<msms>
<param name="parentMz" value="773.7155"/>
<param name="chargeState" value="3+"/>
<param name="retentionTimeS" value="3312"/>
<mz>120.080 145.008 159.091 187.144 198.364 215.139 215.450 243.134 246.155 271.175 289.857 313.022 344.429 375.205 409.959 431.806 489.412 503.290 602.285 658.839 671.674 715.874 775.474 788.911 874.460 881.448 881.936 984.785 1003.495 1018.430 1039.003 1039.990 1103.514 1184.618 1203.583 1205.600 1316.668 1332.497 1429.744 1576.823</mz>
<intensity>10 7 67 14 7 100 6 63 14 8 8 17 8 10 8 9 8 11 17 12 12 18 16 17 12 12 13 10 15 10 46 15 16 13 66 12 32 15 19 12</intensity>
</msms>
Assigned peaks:
* 246.16 = y2 +AR
* 375.21 = y3 +E
* 503.29 = y4 +K
* 874.46 = y7 +EEL
* 1003.50 = y8 +E
* 1203.58 = y10 +AE
* 602.29 = y10 2+
* 1316.67 = y11 +I
* 658.84 = y11 2+
* 1429.74 = y12 +L
* 1576.82 = y13 +F
* 788.91 = y13 2+
* 881.45 = y15 2+ +NA
* 1039.00 = y18 2+ +ADE
* 1103.51 = y19 2+ +E
* 243.13 = b2 +LE
* 215.14 = a2
* 120.08 = Imm-F
Suggested sequence: LEADENAFLIAEEEELKEAR
Match confidence: very high
Also possible: none found
Modified residues: none
Chemical formula: C100H159N25O38
Calculated monoisotopic mass: 2318.1278 Da
Precursor error: -1.3 ppm
Residues whose order the peaks leave open: A3-E5, N6-A7, A11-E12, E14-L16, A19-R20

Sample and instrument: Taxonomy: Homo sapiens. The data were collected using HCD fragmentation.